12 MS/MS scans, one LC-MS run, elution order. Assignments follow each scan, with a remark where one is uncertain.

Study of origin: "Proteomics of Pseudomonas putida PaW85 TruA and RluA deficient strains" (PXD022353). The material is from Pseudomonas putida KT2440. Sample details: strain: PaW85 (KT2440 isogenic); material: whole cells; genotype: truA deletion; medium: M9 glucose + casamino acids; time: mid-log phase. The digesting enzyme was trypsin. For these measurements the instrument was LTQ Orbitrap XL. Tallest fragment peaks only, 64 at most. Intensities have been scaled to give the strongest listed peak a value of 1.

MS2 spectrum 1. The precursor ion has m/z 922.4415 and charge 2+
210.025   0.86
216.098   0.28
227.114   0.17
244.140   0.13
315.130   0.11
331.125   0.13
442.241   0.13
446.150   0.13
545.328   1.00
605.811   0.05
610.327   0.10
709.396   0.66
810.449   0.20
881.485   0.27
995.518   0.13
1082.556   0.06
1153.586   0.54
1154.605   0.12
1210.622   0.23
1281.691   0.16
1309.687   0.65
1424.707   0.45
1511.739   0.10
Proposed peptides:
1. SRPTPAVTANSAGVDSQDA - firm, 99%
Molecular formula: C74H122N24O31
Mass error: -1.3 ppm
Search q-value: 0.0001
Protein match: Ribonuclease P protein component (rnpA, P0A167)
Neutral mass: 1842.868 Da
Explained peaks:
mz,ion
216.098,internal-SQ
227.114,b2-NH3
244.140,b2
315.130,y3-H2O
331.125,internal-DSQ
442.241,b4
446.150,internal-DSQD
605.811,b13++
610.327,b6
709.396,b7
810.449,b8
881.485,b9
995.518,b10
1082.556,b11
1153.586,b12
1210.622,b13
1281.691,a14
1309.687,b14
1424.707,b15
1511.739,b16

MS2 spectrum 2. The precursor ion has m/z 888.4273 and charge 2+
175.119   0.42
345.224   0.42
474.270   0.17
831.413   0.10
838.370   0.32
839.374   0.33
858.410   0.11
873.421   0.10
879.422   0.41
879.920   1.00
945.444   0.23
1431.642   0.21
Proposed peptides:
1. SSIHSYRGPGMEEGLR - good, 90%
Molecular formula: C74H118N24O25S
Mass error: -1.1 ppm
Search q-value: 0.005
Protein match: 2-dehydro-3-deoxyphosphooctonate aldolase 2 (kdsA2, Q88LX0)
Neutral mass: 1774.840 Da
Explained peaks:
mz,ion
175.119,y1
345.224,y3
474.270,y4
831.413,b7
879.422,parent-H2O++
879.920,parent-NH3++
945.444,y9
1431.642,b13

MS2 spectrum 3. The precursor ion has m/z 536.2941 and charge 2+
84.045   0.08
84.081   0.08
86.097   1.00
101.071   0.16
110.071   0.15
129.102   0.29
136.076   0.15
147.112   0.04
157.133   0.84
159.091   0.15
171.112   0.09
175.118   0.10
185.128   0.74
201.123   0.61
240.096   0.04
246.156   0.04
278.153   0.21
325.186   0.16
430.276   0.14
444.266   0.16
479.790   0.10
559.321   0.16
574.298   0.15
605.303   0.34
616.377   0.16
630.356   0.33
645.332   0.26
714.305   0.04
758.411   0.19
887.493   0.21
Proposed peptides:
1. ALEQAEALAR - firm, 99%
Molecular formula: C45H78N14O16
Mass error: +1.5 ppm
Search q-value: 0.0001
Protein match: Peptidase, TldD/PmbA family (PP_4949, Q88D78)
Neutral mass: 1070.574 Da
Explained peaks:
mz,ion
84.045,imm E-H2O
86.097,imm L/I
101.071,imm Q
157.133,a2
175.118,y1
185.128,b2
246.156,y2
430.276,y4
559.321,y5
630.356,y6
758.411,y7

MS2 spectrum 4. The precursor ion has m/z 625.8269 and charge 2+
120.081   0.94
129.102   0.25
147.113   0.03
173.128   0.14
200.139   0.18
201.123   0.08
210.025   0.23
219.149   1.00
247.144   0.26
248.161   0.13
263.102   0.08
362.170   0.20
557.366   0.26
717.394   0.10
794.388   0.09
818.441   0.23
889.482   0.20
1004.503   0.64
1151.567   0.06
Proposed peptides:
1. VFDATC[+57.0215]PLVTK - firm, 99%
Molecular formula: C56H91N13O17S
Mass error: +1.3 ppm
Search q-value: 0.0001
Protein match: 4-hydroxy-3-methylbut-2-enyl diphosphate reductase (ispH, Q88Q89)
Neutral mass: 1249.639 Da
Explained peaks:
mz,ion
120.081,imm F
129.102,y1-H2O
147.113,y1
173.128,internal-VT-CO
201.123,internal-VT
219.149,a2
247.144,b2
248.161,y2
263.102,internal-FD
362.170,b3
557.366,y5
717.394,y6
818.441,y7
889.482,y8
1004.503,y9
1151.567,y10

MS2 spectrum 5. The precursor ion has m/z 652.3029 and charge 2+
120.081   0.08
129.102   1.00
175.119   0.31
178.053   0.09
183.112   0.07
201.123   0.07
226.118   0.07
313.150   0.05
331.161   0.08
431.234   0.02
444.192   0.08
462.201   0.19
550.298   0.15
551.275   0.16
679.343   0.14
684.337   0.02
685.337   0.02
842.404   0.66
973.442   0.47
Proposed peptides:
1. SDKMYEFLDR - firm, 99%
Molecular formula: C57H86N14O19S
Mass error: -0.1 ppm
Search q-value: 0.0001
Protein match: Large ribosomal subunit protein uL5 (rplE, Q88QM3)
Neutral mass: 1302.591 Da
Explained peaks:
mz,ion
120.081,imm F
175.119,y1
313.150,b3-H2O
331.161,b3
444.192,b4-H2O
462.201,b4
550.298,y4
551.275,y8++
679.343,y5
842.404,y6
973.442,y7

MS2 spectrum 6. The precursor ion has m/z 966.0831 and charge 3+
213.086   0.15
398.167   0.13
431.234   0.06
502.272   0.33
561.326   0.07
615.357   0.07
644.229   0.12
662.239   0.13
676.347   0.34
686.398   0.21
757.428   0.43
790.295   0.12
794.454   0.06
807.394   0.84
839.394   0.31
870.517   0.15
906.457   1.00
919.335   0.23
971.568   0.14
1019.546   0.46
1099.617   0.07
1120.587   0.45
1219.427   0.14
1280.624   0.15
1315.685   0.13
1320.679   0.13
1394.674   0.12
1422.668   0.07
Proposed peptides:
1. DGTC[+57.0215]DLQEGENPDANC[+57.0215]TLVMDAETLK - good, 90%
Molecular formula: C115H186N32O49S3
Mass error: +2.3 ppm
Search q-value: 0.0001
Protein match: SCP2 domain-containing protein (PP_3924, Q88G02)
Neutral mass: 2895.227 Da
Explained peaks:
mz,ion
213.086,internal-PD
398.167,internal-GENP
561.326,y5
644.229,b6-H2O
662.239,b6
676.347,y6
790.295,b7
807.394,y7
839.394,y15++
906.457,y8
919.335,b8
1019.546,y9
1120.587,y10
1280.624,y11
1394.674,y12
Probably mixed in: VRPGSPVTPEETQMASEQTLAALAQQR/3 at m/z 965.83, with y3 431.234, y4 502.272, y5 615.357, y6 686.398, y7 757.428, b8 794.454, y8 870.517, y10 1099.617, y12 1315.685

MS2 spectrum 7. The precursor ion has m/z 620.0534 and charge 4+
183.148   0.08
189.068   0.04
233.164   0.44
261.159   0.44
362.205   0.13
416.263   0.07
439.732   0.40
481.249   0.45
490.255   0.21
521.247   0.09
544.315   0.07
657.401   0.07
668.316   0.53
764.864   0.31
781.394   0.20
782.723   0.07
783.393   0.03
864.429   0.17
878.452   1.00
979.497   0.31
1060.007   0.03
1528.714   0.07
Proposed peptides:
1. MGAVDYIAKPFDHDEMLQAVAR - good, 90%
Molecular formula: C109H169N29O33S2
Mass error: -1.4 ppm
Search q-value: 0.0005
Protein match: Alginate biosynthesis transcriptional regulatory protein AlgB (PP_4696, Q88DX2)
Neutral mass: 2476.184 Da
Explained peaks:
mz,ion
189.068,b2
416.263,y4
544.315,y5
657.401,y6
764.864,y13++
782.723,y21+++
864.429,y15++
1060.007,y18++
1528.714,y13
Probably mixed in: LFTPIFVC[+57.0215]SR/2 at m/z 620.33, with b2 261.159, b3 362.205, y4 521.247, y5 668.316, y6 781.394, y7 878.452, y8 979.497

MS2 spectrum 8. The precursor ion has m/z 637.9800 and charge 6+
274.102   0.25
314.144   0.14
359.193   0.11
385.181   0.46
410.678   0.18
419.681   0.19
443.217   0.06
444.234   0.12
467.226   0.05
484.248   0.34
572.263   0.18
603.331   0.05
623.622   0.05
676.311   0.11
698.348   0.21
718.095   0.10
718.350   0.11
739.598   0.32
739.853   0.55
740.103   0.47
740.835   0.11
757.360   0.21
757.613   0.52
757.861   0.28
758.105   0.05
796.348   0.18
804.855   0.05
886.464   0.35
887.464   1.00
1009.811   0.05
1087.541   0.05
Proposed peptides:
1. NAQAVVDVASWQRPAVFDFLQEKGNVDEHEMHR - good, 90%
Molecular formula: C167H252N50O52S
Mass error: +0.8 ppm
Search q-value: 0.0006
Protein match: Phosphoribosylformylglycinamidine cyclo-ligase (purM, Q88MA9)
Neutral mass: 3821.836 Da
Explained peaks:
mz,ion
314.144,b3
385.181,b4
410.678,y6-H2O++
419.681,y6++
443.217,y3
467.226,b5-NH3
484.248,b5
572.263,y4
623.622,y15+++
676.311,y11++
698.348,b7
740.835,y12++
796.348,y13-NH3++
804.855,y13++
886.464,b24+++

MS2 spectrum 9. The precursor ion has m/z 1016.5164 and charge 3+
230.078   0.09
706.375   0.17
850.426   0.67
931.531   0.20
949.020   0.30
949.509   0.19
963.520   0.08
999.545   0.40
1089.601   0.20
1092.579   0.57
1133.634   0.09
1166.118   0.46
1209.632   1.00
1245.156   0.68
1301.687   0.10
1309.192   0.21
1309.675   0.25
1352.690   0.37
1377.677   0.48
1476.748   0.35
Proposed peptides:
1. GGDLSQASFWTGLRPATPDGTPIVGATAFR via the M+1 peak - tentative, 55%
2. GGDLSEASFWTGLRPATPDGTPIVGATAFR - speculative, 35%
Neutral mass: 3046.527 Da (M+1 peak)
Explained peaks under the best match:
mz,ion
230.078,b3
931.531,y9
949.020,y19++
999.545,y20++
1089.601,y11
1092.579,y21++
1166.118,y22++
1209.632,y23++
1245.156,y24++
1301.687,y13
1309.192,y25++
1352.690,y26++
1476.748,b14

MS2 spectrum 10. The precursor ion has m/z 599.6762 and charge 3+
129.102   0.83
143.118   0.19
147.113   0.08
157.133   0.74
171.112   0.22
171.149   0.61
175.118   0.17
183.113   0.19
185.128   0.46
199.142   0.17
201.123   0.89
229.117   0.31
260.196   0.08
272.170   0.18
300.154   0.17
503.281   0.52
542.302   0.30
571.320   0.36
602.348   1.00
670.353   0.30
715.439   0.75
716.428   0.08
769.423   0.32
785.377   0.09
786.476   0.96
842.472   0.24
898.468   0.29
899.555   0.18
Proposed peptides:
1. LDGQDGKALLALVDQLK - firm, 99%
Molecular formula: C79H137N21O26
Mass error: +1.3 ppm
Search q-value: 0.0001
Protein match: Alanine--tRNA ligase (alaS, Q88EI8)
Neutral mass: 1796.007 Da
Explained peaks:
mz,ion
129.102,y1-H2O
147.113,y1
157.133,internal-AL-CO
185.128,internal-AL
201.123,a2
229.117,b2
260.196,y2
503.281,y4
602.348,y5
715.439,y6
769.423,b15++
785.377,b8
786.476,y7
842.472,y16++
898.468,b9
899.555,y8

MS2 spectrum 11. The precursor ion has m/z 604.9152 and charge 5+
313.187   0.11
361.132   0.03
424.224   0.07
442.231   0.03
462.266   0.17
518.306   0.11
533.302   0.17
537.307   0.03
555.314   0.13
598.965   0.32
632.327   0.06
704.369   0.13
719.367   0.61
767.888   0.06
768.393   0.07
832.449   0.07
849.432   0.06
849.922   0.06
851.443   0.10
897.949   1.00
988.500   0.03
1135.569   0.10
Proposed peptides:
1. ELAQLVLGSTDVPYGDKVFHFGEPFVR - good, 90%
Molecular formula: C141H210N34O40
Mass error: -1.6 ppm
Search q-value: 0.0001
Protein match: Lysine--tRNA ligase (lysS, Q88MS3)
Neutral mass: 3019.540 Da
Explained peaks:
mz,ion
313.187,internal-LAQ
361.132,internal-GSTD
424.224,b4-H2O
442.231,b4
518.306,y4
537.307,b5-H2O
555.314,b5
598.965,y15+++
704.369,y6
767.888,y13++
768.393,y13++ iso1
849.432,y14++
851.443,y7
897.949,y15++
988.500,y8
1135.569,y9
Probably mixed in: EAGWQGYWIDAASSLR/3 at m/z 603.96, with y4 462.266, y5 533.302, y7 719.367, y8 832.449

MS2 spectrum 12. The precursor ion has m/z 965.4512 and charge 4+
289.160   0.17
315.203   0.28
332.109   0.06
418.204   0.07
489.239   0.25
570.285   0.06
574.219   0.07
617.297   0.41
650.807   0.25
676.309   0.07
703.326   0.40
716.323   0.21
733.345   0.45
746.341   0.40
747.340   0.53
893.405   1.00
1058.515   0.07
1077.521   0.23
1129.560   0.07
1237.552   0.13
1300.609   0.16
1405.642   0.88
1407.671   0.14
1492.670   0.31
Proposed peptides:
1. [-17.0265]-QIAEQYPHLANGIEVTEDVFESPAC[+57.0215]IAFEQAENR - good, 90%
Molecular formula: C169H252N44O58S
Mass error: -2.2 ppm
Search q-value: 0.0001
Protein match: Ornithine carbamoyltransferase (arcB, A0A6S5EG10)
Neutral mass: 3857.776 Da
Explained peaks:
mz,ion
289.160,y2
418.204,y3
489.239,y4
617.297,y5
703.326,y12++
716.323,b6
746.341,y6
893.405,y7
1077.521,y9
1237.552,y10
1405.642,y12
1492.670,y13